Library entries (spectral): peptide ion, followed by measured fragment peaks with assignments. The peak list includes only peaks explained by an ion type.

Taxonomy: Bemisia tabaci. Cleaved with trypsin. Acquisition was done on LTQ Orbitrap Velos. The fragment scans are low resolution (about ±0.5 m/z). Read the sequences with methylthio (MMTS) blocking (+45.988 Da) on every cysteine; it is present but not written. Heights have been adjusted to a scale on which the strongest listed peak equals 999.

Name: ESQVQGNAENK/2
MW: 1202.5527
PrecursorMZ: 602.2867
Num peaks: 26
244.19 79 y2-17
261.21 77 y2
327.32 284 b3-18
390.41 318 y3
426.29 586 b4-18
444.43 96 b4
461.33 147 y4
462.48 47 y4 M+1
494.33 151 y9(2+)
554.17 140 b5-18
572.18 122 b5
575.40 123 y5
593.43 327 prec-18(2+)
614.34 49 y6-18
629.17 44 b6
632.34 999 y6
633.27 154 y6 M+1
725.29 53 b7-18
742.38 62 y7-18
743.37 209 b7
744.33 76 b7 M+1
760.27 570 y7
761.41 304 y7 M+1
796.33 122 b8-18
859.39 202 y8
860.35 72 y8 M+1
Assignment confidence: 99%

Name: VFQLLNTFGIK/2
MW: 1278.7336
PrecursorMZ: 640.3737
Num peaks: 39
219.17 82 a2
247.22 133 b2
317.43 111 y3
375.45 359 b3
460.41 59 a4
464.34 159 y4
488.30 361 b4
508.40 559 y9-18(2+)
517.31 528 y9(2+)
565.28 166 y5
584.37 83 b5-17
590.84 173 y10(2+)
601.37 580 b5
602.38 62 b5 M+1
631.51 970 prec-18(2+)
661.46 47 y6-18
662.29 101 y6-17
679.35 999 y6
680.42 92 y6 M+1
698.31 39 b6-17
715.41 73 b6
774.50 64 y7-18
792.42 933 y7
793.45 151 y7 M+1
816.43 120 b7
888.55 51 y8-17
905.44 745 y8
906.48 118 y8 M+1
945.43 57 b8-18
946.44 94 b8-17
963.34 109 b8
1016.51 58 y9-17
1020.45 39 b9
1033.45 470 y9
1034.55 68 y9 M+1
1115.53 46 b10-18
1116.44 87 b10-17
1133.56 243 b10
1134.63 76 b10 M+1
Assignment confidence: 99%

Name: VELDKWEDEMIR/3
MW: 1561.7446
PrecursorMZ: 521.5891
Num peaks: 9
201.07 44 a2
229.09 66 b2
548.26 26 y4
553.83 22 y8(2+)
611.45 81 y9(2+)
659.02 34 y10-18(2+)
668.00 999 y10(2+)
723.53 44 y11-18(2+)
732.47 153 y11(2+)
Assignment confidence: 99%

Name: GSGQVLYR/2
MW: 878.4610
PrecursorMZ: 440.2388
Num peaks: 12
175.22 101 y1
330.34 109 b4
338.47 301 y2
368.56 105 y6(2+)
429.38 177 b5
431.43 999 prec-18(2+)
433.48 287 y3-18
451.37 347 y3
542.22 163 b6
550.29 332 y4
705.32 83 b7
735.32 139 y6
Assignment confidence: 99%

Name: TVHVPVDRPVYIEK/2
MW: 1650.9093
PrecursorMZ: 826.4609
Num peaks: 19
276.30 39 y2
437.39 224 b4
438.51 30 b4 M+1
552.31 31 y4
608.48 30 y10(2+)
726.56 312 y12(2+)
748.35 116 y6 or b7
753.56 161 b13(2+)
817.57 57 prec-18(2+)
904.42 197 y7 or b8
1197.48 57 y10-18
1215.49 999 y10
1216.47 599 y10 M+1
1263.52 47 b11
1264.52 19 b11 M+1
1314.56 100 y11
1315.57 54 y11 M+1
1376.64 57 b12
1377.55 48 b12 M+1
Assignment confidence: 99%

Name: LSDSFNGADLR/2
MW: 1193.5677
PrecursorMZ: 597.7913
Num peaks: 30
201.09 52 b2
288.34 384 y2
298.18 40 b3-18
403.39 258 y3 or b4
474.33 77 y4
497.82 106 y9(2+)
514.24 36 y5-17
522.23 47 a5
531.27 490 y5
541.38 108 y10(2+)
550.22 162 b5
551.37 57 b5 M+1
588.92 999 prec-18(2+)
628.25 35 y6-17
645.32 597 y6
664.34 107 b6
665.37 40 b6 M+1
704.33 45 b7-17
775.24 107 b8-17 or y7-17
792.32 422 y7 or b8
879.34 233 y8
880.36 58 y8 M+1
889.27 59 b9-18
890.33 66 b9-17
907.27 352 b9
908.34 88 b9 M+1
994.31 369 y9
995.29 157 y9 M+1
1020.37 43 b10
1081.35 87 y10
Assignment confidence: 99%